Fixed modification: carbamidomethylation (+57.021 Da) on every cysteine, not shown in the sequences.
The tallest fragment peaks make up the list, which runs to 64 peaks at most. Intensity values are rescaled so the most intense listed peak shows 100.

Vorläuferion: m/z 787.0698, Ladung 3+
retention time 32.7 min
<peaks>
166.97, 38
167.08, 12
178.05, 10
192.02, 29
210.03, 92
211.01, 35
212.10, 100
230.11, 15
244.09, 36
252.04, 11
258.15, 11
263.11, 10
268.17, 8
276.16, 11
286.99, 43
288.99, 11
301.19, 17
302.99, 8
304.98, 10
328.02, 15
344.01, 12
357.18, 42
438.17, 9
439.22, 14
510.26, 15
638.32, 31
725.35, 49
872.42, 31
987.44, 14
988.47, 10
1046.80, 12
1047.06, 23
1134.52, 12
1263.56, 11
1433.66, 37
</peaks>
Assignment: GTAVNELIKGIEFDFSGAAYEK
Posterior probability: 0.99
Modified residues: none; Calculated mass: 2358.1743 Da; Explained intensity: 52%; Backbone bonds with an ion: 11 of 21; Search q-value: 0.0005; Residues the ladder does not order: G1-A3, V4-K9, G10-I11, G17-A18, E21-K22
Ions assigned: y2+ 276.16 | y3+ 439.22 | y4+ 510.26 | y6+ 638.32 | y7+ 725.35 | y8+ 872.42 | y9+ 987.44 | y10+ 1134.52 | y11+ 1263.56 | y13+ 1433.66 | b3+ 230.11 | y2-H2O+ 258.15 | b3-H2O+ 212.10 | internal-NE 244.09 | internal-FD 263.11 | internal-NEL 357.18

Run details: Peptides were generated by digestion with trypsin. Note that the data were acquired on Q Exactive HF with HCD fragmentation.